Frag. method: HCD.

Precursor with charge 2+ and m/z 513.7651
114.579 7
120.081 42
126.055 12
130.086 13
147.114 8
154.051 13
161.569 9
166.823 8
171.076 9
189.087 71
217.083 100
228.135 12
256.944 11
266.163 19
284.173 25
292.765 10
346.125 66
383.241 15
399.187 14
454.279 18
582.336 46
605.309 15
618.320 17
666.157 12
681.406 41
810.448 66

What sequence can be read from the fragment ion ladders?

The precursor sits at m/z 513.7651 with charge 2+, so the neutral mass is 1025.516 Da.

Reading from the C-terminal end, the y series starts at water plus a proton (19.018):
y1 147.114: +128.096 = K
y2 284.173: +137.059 = H
y3 383.241: +99.068 = V
y4 454.279: +71.038 = A
y5 582.336: +128.057 = Q
y6 681.406: +99.070 = V
y7 810.448: +129.042 = E
How far from the last y ion to MH+? 216.07 = a gap (could be D + T, or E + S, in either order)

Series: b; read from: N-terminus; start: a proton (1.007):
b2 217.083: +216.076 = a gap (could be D + T, or E + S, in either order)
b3 346.125: +129.042 = E

From these steps alone: [216.076]EVQAVHK.

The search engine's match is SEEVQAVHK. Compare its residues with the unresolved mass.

Gap 216.076 -> SE (216.075)
The peptide's calculated mass is 1025.514 Da.

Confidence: 99%
Fragment assignments:
y1 147.11
y2 284.17
y3 383.24
y4 454.28
y5 582.34
y6 681.41
y7 810.45
b2 217.08
b3 346.13
y1-NH3 130.09
y2-H2O 266.16
a2 189.09
int. VQ 228.14